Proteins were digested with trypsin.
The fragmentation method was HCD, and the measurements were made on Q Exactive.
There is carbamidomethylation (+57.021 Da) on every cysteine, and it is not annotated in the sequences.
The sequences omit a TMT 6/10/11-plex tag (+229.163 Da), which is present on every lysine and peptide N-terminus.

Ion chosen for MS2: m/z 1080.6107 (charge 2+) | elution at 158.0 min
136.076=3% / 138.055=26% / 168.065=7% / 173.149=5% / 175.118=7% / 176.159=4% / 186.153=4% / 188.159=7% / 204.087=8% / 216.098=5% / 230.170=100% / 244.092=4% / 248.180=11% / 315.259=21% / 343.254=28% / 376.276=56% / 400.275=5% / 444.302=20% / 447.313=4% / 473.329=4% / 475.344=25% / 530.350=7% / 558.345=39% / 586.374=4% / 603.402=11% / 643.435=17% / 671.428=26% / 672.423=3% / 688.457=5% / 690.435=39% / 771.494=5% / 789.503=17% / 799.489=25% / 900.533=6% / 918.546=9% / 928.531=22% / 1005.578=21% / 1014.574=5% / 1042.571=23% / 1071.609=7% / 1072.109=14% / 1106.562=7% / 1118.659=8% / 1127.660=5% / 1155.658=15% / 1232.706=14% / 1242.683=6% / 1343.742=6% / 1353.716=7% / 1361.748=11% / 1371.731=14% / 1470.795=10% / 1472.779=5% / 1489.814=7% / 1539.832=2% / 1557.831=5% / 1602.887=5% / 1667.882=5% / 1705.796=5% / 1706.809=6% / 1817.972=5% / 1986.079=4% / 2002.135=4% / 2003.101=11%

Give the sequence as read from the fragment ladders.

Precursor m/z 1080.6107, charge 2+, neutral mass 2159.207 Da.

With water plus a proton (19.018) as the starting point, the y ladder from the C-terminus reads:
y1 376.276: +357.258 = K(+229.16)
y2 475.344: +99.068 = V
y3 603.402: +128.058 = Q
y4 690.435: +87.033 = S
y5 789.503: +99.068 = V
y6 918.546: +129.043 = E
y7 1005.578: +87.032 = S
y8 1118.659: +113.081 = L/I
y9 1232.706: +114.047 = N
y10 1361.748: +129.042 = E
y11 1489.814: +128.066 = Q
y12 1602.887: +113.073 = L/I
y14 1817.972: +215.085 = possibly N + T, or Q + S (order not shown)
MH+ - last y ion: 342.24 = L/I with the terminal +229.16

b series, reading in from the N-terminus, initial value a proton (1.007):
b1 343.254: +342.247 = L/I with the terminal +229.16
b2 444.302: +101.048 = T
b3 558.345: +114.043 = N
b4 671.428: +113.083 = L/I
b5 799.489: +128.061 = Q
b6 928.531: +129.042 = E
b7 1042.571: +114.040 = N
b8 1155.658: +113.087 = L/I
b9 1242.683: +87.025 = S
b10 1371.731: +129.048 = E
b11 1470.795: +99.064 = V
b12 1557.831: +87.036 = S
Remaining mass between the last b ion and MH+ - H2O: 584.37 = a gap, left open

The spectrum is assigned to LTNLQENLSEVSQVK, calculated mass 2159.220 Da. The ladders do not distinguish L from I.

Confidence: fairly high, 90%
Peak annotations: 376.28 [y1], 475.34 [y2], 603.40 [y3], 690.44 [y4], 789.50 [y5], 918.55 [y6], 1005.58 [y7], 1118.66 [y8], 1232.71 [y9], 1361.75 [y10], 1489.81 [y11], 1602.89 [y12], 1817.97 [y14], 343.25 [b1], 444.30 [b2], 558.35 [b3], 671.43 [b4], 799.49 [b5], 928.53 [b6], 1042.57 [b7], 1155.66 [b8], 1242.68 [b9], 1371.73 [b10], 1470.80 [b11], 1557.83 [b12], 586.37 [y3-NH3], 672.42 [y4-H2O], 771.49 [y5-H2O], 900.53 [y6-H2O], 1343.74 [y10-H2O], 1472.78 [y11-NH3], 1353.72 [b10-H2O], 1539.83 [b12-H2O], 1667.88 [b13-H2O], 315.26 [a1], 530.35 [a3], 643.44 [a4], 1014.57 [a7], 1127.66 [a8], 1071.61 [parent-H2O^2], 1072.11 [parent-NH3^2], 216.10 [internal TN], 244.09 [internal EN], 230.17 [tag ion]